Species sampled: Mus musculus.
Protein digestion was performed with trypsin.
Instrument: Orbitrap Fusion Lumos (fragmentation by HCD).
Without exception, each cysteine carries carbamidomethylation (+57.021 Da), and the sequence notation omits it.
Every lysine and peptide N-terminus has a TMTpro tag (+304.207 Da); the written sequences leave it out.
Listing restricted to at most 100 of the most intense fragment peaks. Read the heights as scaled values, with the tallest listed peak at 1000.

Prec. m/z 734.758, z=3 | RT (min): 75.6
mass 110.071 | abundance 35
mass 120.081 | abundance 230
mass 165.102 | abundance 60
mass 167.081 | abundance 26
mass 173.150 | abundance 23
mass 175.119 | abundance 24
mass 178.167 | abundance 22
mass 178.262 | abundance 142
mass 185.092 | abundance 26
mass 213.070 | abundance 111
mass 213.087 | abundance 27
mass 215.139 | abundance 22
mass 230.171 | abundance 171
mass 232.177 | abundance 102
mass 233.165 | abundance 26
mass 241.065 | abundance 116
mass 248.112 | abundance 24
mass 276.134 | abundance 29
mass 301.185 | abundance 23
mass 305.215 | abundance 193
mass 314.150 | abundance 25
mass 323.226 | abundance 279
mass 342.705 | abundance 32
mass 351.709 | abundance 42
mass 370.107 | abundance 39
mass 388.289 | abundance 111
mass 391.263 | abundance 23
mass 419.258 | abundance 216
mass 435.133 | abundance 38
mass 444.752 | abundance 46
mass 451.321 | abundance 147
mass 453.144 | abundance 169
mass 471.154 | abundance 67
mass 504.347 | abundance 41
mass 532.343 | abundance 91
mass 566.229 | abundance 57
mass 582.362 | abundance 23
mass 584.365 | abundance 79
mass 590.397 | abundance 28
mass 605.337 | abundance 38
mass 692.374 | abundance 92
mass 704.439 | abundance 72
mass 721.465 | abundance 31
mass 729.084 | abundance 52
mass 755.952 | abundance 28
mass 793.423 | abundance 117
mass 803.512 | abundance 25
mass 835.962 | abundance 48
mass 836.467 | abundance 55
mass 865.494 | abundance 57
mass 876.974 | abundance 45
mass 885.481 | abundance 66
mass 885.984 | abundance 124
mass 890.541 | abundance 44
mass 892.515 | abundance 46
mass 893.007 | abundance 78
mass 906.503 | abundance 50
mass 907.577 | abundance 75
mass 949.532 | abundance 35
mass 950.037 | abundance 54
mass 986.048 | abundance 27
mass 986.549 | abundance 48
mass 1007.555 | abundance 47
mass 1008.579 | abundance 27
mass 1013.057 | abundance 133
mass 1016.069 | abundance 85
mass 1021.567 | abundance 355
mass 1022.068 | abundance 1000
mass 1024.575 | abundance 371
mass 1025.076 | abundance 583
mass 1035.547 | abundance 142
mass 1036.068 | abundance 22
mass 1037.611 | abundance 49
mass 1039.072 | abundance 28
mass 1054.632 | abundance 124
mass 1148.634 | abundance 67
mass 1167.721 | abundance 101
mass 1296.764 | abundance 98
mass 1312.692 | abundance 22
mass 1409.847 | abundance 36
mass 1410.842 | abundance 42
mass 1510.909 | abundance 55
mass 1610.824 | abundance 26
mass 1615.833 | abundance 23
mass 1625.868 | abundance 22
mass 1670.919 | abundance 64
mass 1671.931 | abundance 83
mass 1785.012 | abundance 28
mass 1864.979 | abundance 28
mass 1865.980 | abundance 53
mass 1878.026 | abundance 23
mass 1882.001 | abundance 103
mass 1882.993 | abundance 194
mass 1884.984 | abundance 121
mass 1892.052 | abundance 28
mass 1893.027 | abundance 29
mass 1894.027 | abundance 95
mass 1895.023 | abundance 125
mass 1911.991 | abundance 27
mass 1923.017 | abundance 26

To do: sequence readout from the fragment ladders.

The neutral mass of the precursor (m/z 734.758, 3+) is 2201.252 Da.

Series: y; read from: C-terminus; start: water plus a proton (19.018):
y1 451.321: +432.303 = K(+304.21)
y3 721.465: +270.144 = a gap that could be N + R
y 1054.632: +333.167 = a gap that could be F + W
y 1167.721: +113.089 = L/I
y 1296.764: +129.043 = E
y 1409.847: +113.083 = L/I
y 1510.909: +101.062 = T
Delta (MH+ - last y): 691.35 = a gap (residues unknown)

b-ion series, N-terminus onward, starting at 1.007 (a proton):
b1 419.258: +418.251 = N with the terminal +304.21
b2 532.343: +113.085 = L/I
b3 692.374: +160.031 = C(+57.02)
b4 793.423: +101.049 = T
b5 906.503: +113.080 = L/I
b6 1035.547: +129.044 = E
b7 1148.634: +113.087 = L/I

These singly charged ions give only part of the sequence: NLCTLEL[gap 333.167][gap 270.144]K. L stands for leucine or isoleucine, which have the same mass.

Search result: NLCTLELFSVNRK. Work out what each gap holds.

333.167 Da is FSV, whose residues add up to 333.169.
270.144 Da is NR, whose residues add up to 270.144.
The whole peptide comes to 2201.249 Da, against 2201.252 measured.

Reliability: confident
Peak identities:
| m/z | ion |
|---|---|
| 120.081 | imm. F |
| 305.215 | tag ion |
| 391.263 | a1 |
| 419.258 | b1 |
| 451.321 | y1 |
| 504.347 | a2 |
| 532.343 | b2 |
| 584.365 | y7(2+) |
| 590.397 | y2-NH3 |
| 692.374 | b3 |
| 704.439 | y3-NH3 |
| 721.465 | y3 |
| 729.084 | p-NH3(3+) |
| 755.952 | y10(2+) |
| 793.423 | b4 |
| 803.512 | y4-NH3 |
| 835.962 | y11(2+) |
| 836.467 | y11(2+)+i |
| 890.541 | y5-NH3 |
| 892.515 | y12(2+) |
| 906.503 | b5 |
| 1007.555 | a6 |
| 1035.547 | b6 |
| 1037.611 | y6-NH3 |
| 1054.632 | y6 |
| 1148.634 | b7 |
| 1167.721 | y7 |
| 1296.764 | y8 |
| 1409.847 | y9 |
| 1410.842 | y9+i |
| 1510.909 | y10 |
| 1670.919 | y11 |
| 1671.931 | y11+i |